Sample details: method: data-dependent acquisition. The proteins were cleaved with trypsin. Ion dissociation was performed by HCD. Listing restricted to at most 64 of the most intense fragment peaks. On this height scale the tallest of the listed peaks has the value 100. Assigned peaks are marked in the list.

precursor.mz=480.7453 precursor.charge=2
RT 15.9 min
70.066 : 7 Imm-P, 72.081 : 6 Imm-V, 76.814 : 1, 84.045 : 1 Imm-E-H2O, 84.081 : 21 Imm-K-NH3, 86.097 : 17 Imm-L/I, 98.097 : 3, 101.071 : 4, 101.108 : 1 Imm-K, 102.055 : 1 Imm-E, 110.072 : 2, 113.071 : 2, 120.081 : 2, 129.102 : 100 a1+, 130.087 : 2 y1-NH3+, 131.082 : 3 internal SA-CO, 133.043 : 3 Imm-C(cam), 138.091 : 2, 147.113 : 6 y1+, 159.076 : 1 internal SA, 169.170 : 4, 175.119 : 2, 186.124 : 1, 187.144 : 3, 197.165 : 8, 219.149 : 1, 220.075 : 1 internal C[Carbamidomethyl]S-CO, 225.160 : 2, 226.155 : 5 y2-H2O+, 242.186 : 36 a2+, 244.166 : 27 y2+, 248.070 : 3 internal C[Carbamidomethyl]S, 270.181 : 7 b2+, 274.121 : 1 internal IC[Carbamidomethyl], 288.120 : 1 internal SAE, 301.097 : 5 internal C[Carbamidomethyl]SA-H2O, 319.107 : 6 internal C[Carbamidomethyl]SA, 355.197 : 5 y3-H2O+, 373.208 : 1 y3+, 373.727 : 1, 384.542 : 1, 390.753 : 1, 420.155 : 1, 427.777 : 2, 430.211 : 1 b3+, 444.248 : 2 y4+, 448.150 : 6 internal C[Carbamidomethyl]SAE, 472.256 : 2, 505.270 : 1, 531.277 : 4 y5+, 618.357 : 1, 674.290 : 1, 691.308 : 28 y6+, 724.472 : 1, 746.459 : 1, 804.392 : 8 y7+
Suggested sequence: [Carbamidomethyl]-VIC[Carbamidomethyl]SAEPK
Estimated confidence: 90%
PTMs: carbamidomethylation on the N-terminus and carbamidomethylation on C3
Precursor error: +1.5 ppm
Bond coverage: 7 of 7
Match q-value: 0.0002
Observed mass: 959.476 Da
Order not shown by the fragments: none